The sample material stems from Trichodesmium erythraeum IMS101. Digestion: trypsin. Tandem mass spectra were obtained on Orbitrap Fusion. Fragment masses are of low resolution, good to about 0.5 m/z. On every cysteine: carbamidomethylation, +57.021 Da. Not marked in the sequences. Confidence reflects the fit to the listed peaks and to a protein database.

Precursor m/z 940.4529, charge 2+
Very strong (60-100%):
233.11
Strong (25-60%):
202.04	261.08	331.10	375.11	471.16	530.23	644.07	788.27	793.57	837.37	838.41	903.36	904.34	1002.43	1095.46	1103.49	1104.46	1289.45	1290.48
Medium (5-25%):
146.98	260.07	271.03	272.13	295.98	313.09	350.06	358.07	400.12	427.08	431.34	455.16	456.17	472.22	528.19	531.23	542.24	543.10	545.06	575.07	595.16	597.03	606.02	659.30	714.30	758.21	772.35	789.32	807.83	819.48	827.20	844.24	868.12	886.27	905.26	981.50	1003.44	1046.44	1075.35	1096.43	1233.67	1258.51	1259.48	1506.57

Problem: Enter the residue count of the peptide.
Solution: The peptide has 17 residues.

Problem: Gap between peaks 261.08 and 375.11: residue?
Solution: The difference is 114.03, which corresponds to asparagine (N), residue mass 114.04.

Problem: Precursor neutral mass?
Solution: Applying (m/z − 1.00728) × 2 yields 1878.891 Da.

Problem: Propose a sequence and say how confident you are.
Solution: FLNSEGETVDEEGNVIK - 99%

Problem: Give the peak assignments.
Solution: 146.98: y1 | 233.11: a2 | 260.07: y2 | 261.08: b2 | 358.07: b3-NH3 | 375.11: b3 | 455.16: y4-H2O | 456.17: y4-NH3 | 530.23: y5 | 531.23: y5 M+1 | 659.30: y6 | 788.27: y7 | 789.32: y7 M+1 | 903.36: y8 | 904.34: y8 M+1 | 1002.43: y9 | 1003.44: y9 M+1 | 1075.35: b10-NH3 | 1103.49: y10 | 1289.45: y12

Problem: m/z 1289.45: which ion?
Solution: The peak at m/z 1289.45 comes from y12, that is, the last 12 residues (GETVDEEGNVIK), charge 1+.

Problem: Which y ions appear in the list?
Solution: y1, y2, y5, y6, y7, y8, y9, y10 and y12.

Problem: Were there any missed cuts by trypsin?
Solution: No missed cleavages.